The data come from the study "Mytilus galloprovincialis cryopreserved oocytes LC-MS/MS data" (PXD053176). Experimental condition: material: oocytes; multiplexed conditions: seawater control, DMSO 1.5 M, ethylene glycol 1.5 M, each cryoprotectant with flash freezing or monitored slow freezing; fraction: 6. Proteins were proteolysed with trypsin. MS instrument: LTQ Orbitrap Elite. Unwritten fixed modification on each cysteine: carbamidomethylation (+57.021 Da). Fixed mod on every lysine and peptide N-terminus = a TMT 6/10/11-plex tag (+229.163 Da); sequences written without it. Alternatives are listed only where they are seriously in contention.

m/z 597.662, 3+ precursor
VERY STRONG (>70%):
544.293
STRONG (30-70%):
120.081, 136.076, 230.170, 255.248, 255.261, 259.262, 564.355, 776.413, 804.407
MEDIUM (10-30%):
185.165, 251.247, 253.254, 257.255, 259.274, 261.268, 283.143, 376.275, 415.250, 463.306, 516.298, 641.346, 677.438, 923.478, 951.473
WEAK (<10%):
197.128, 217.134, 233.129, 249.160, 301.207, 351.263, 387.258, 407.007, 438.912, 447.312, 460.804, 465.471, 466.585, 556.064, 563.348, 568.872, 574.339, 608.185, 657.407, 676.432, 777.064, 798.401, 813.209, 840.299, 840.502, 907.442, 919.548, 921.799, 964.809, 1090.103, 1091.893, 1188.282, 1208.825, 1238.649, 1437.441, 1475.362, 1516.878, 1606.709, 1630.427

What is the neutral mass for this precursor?
Computed: 1789.964 Da. Method: (m/z − 1.00728) × 3.

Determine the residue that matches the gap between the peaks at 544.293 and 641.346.
They sit 97.053 apart, and that matches proline (P) (residue mass 97.053).

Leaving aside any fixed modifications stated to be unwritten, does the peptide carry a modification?
No.

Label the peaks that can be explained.
y1 = 376.275; y2 = 463.306; y3 = 564.355; y4 = 677.438; y5 = 840.502; b1 = 301.207; b2 = 415.250; b3 = 544.293; b4 = 641.346; b5 = 804.407; b6 = 951.473; a2 = 387.258; a3 = 516.298; a5 = 776.413; a6 = 923.478; F immonium = 120.081; Y immonium = 136.076; tag ion = 230.170

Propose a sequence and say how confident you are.
* ANEPYFYITSK, probability 99%

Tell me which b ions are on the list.
b1, b2, b3, b4, b5 and b6.

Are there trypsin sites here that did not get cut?
No site was missed.

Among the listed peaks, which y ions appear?
y1, y2, y3, y4 and y5.